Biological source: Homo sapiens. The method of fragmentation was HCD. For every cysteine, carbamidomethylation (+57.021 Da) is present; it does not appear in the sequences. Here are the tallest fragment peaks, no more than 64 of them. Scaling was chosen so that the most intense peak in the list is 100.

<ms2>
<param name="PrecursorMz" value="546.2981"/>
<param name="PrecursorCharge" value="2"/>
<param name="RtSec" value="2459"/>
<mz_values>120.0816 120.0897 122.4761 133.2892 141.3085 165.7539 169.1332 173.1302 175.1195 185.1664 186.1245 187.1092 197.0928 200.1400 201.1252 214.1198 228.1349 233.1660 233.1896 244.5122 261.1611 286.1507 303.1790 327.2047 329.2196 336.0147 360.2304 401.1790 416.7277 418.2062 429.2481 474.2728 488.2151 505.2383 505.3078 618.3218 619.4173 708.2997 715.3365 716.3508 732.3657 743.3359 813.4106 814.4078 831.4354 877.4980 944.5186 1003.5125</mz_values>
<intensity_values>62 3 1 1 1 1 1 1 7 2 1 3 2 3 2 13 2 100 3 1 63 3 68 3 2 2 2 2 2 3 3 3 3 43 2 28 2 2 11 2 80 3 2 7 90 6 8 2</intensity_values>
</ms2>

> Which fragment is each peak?
y1+ = 175.1195 | y2+ = 303.1790 | y3+ = 418.2062 | y4+ = 505.2383 | y5+ = 618.3218 | y6+ = 732.3657 | y7+ = 831.4354 | y8+ = 944.5186 | b2+ = 261.1611 | b3+ = 360.2304 | b4+ = 474.2728 | y2-NH3+ = 286.1507 | y3-NH3+ = 401.1790 | y4-NH3+ = 488.2151 | y6-NH3+ = 715.3365 | y7-NH3+ = 814.4078 | a2+ = 233.1660 | int(IS-CO) = 173.1302 | int(VN-CO) = 186.1245 | int(NI-CO) = 200.1400 | int(IS) = 201.1252 | int(VN) = 214.1198 | int(NI) = 228.1349 | int(LVN) = 327.2047 | F immonium = 120.0816

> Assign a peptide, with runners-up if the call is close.
1. FLVNISDQR, high, 99%

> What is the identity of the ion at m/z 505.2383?
Ion: y4+. m/z: 505.2383. Corresponds to the last 4 residues (SDQR), charge 1+.